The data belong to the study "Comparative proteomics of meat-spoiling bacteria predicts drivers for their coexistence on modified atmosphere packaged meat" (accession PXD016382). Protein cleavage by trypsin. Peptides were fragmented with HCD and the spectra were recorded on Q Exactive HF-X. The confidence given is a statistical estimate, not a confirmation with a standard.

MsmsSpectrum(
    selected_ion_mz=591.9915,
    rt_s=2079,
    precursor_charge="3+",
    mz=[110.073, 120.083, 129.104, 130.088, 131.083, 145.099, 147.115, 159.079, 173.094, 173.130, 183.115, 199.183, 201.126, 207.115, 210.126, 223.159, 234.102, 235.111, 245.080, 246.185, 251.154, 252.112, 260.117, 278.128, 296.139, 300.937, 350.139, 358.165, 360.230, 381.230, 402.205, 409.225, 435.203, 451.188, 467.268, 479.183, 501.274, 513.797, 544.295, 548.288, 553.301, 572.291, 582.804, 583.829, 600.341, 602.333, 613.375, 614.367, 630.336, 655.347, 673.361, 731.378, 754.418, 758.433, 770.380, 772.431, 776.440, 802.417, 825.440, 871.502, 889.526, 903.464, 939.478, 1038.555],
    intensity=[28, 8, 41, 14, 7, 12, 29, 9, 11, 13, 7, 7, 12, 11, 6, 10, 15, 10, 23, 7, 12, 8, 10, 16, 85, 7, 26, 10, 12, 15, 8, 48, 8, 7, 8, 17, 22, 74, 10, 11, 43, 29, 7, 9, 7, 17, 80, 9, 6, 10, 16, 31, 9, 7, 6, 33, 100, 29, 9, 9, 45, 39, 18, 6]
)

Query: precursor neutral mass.
Subtract 1.00728 from the m/z and multiply the result by 3: 1772.953 Da.

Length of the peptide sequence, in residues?
Residues: 17.

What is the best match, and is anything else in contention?
* SAIKN(deam)GTVVTAENNNIK, probability 0.90

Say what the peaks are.
y1-H2O 129.10
y1-NH3 130.09
a2 131.08
y1 147.12
b2 159.08
int(KN(deam)GT) 402.21
y5 602.33
y12^2 630.34
b7-H2O 655.35
b7 673.36
y6 731.38
b8-H2O 754.42
b8 772.43
y7 802.42
b9 871.50
y8 903.46

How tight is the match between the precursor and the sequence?
Calculation gives m/z 591.9829, hence an error of +14.5 ppm.

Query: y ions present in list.
y1, y5, y6, y7, y8 and y12.